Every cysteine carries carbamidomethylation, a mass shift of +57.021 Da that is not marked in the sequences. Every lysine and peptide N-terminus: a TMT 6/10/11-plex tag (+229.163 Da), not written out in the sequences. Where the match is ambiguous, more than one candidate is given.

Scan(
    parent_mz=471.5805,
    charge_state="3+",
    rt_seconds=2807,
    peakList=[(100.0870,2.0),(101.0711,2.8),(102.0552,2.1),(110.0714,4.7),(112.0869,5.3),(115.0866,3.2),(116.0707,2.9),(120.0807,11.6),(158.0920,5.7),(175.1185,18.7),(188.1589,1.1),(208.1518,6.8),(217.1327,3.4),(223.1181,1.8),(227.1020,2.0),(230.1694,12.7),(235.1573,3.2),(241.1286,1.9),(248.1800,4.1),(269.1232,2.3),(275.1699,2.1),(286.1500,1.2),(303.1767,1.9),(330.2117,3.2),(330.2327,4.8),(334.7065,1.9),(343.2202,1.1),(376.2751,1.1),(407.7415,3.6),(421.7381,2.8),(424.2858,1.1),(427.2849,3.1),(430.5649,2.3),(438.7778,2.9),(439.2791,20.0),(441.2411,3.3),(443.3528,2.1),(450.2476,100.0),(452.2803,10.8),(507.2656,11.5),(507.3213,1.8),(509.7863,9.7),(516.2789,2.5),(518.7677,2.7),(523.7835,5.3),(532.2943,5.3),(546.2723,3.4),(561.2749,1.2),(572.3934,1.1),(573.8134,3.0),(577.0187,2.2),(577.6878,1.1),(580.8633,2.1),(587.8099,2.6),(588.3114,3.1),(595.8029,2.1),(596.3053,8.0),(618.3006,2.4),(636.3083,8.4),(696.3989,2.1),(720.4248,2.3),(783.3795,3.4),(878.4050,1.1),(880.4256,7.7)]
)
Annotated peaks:
175.12: y1
303.18: y2
450.25: y3
507.27: y4
636.31: y5
783.38: y6
880.43: y7
518.77: y8^2+
158.09: y1-NH3
286.15: y2-NH3
618.30: y5-H2O
516.28: b2-NH3
101.07: immonium Q
102.06: immonium E
112.09: immonium R-NH3
120.08: immonium F
230.17: whole tag
Best candidate: M(ox)RPFEGFQR
How sure: firm
Theoretical neutral mass: 1411.7233 Da
Precursor error: -2.6 ppm
Matched intensity: 55%
Bond coverage: 8 of 8
Organism: Mus musculus
Neutral mass: 1411.720 Da

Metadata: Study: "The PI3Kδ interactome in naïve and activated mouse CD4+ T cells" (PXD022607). The biological source of the sample is Mus musculus. Sample conditions: material: CD4+ T cell blasts; extract: streptavidin affinity purification; mixed: p110δ-AviTag vs control pull-down, unstimulated vs TCR-stimulated. Digestion enzyme: trypsin. Run on Q Exactive Plus, fragmented with HCD.